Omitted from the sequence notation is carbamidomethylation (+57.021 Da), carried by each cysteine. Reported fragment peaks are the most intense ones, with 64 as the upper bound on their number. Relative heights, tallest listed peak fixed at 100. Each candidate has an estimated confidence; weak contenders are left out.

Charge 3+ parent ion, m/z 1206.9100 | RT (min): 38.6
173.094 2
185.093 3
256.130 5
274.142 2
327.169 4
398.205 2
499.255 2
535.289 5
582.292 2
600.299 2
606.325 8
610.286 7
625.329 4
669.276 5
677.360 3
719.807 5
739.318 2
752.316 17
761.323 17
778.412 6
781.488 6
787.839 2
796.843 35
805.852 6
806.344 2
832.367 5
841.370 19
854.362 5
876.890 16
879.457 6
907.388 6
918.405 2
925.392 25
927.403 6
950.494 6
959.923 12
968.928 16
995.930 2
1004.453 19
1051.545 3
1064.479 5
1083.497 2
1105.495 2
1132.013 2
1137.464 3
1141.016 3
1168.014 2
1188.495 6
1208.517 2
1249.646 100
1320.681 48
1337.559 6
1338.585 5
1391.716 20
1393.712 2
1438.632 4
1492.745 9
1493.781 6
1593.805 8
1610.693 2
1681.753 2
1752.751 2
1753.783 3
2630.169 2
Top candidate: PATGPADDEAPDAETTAAATTATTAAPTTATTAASTTAR - secure
Formula: C147H240N42O64; Error: +7.3 ppm; Explained intensity: 59%; Bond coverage: 22 of 38; Protein's organism: Homo sapiens; Observed mass: 3617.708 Da; Residues whose order the peaks leave open: P1-G4, P5-D7, D8-E9, P11-D12, T15-A17, T20-A22, P27-T28, S35-R39
What each peak is: y_5 535.289, y_6 606.325, y_7 677.360, y_8 778.412, y_9 879.457, y_10 950.494, y_11 1051.545, y_13 1249.646, y_13^2 625.329, y_14 1320.681, y_15 1391.716, y_16 1492.745, y_17 1593.805, b_4 327.169, b_7 610.286, b_9 854.362, b_10 925.392, b_12 1137.464, b_13 1208.517, b_14 1337.559, b_17 1610.693, b_18 1681.753, b_19 1752.751, b_10-H2O 907.388, b_11-H2O 1004.453, a_7 582.292, int. AT 173.094, int. TGP 256.130, int. TTA 274.142

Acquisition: The sample originates from Homo sapiens. The peptide ions were fragmented by HCD.